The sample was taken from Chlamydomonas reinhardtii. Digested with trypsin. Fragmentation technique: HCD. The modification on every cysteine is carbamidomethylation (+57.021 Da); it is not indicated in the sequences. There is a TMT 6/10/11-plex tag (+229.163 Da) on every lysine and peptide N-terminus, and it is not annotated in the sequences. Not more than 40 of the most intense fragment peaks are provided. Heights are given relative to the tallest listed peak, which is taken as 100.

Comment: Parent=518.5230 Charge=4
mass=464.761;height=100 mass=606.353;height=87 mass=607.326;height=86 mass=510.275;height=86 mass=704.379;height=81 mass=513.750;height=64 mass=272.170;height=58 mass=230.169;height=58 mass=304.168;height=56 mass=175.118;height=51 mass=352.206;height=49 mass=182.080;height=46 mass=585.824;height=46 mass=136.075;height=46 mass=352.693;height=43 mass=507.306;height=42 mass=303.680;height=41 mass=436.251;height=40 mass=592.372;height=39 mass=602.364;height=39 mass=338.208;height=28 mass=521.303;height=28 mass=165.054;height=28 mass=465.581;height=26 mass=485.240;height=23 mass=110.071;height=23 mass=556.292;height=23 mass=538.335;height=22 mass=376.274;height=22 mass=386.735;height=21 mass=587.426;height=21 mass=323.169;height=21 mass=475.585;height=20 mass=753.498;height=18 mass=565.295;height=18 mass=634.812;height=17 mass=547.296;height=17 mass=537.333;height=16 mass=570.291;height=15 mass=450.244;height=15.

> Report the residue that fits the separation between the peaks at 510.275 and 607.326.
The peaks are 97.051 apart, matching proline (P) with residue mass 97.053.

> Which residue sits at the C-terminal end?
It is arginine (R).

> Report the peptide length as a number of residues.
Length: 17 residues.

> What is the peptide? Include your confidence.
GLHS[Phospho]PPAGLEVPPPTHR
Conf.: secure
Not ruled out: n/a

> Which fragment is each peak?
464.76	b8-H3PO4++
606.35	b4-H3PO4
607.33	y5
510.28	y4
704.38	y6
513.75	b8++
230.17	whole tag
304.17	y5++
175.12	y1
352.21	b5-H3PO4++
585.82	b10-H3PO4++
352.69	y6++
303.68	b4-H3PO4++
436.25	b7-H3PO4++
521.30	b9-H3PO4++
485.24	b7++
110.07	H immonium
323.17	int PPAG
565.30	int PPAGLE
634.81	b10++
537.33	b3
570.29	b9++

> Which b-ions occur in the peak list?
b3, b7, b8, b9 and b10.

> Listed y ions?
y1, y4, y5 and y6.

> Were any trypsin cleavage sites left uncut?
Zero.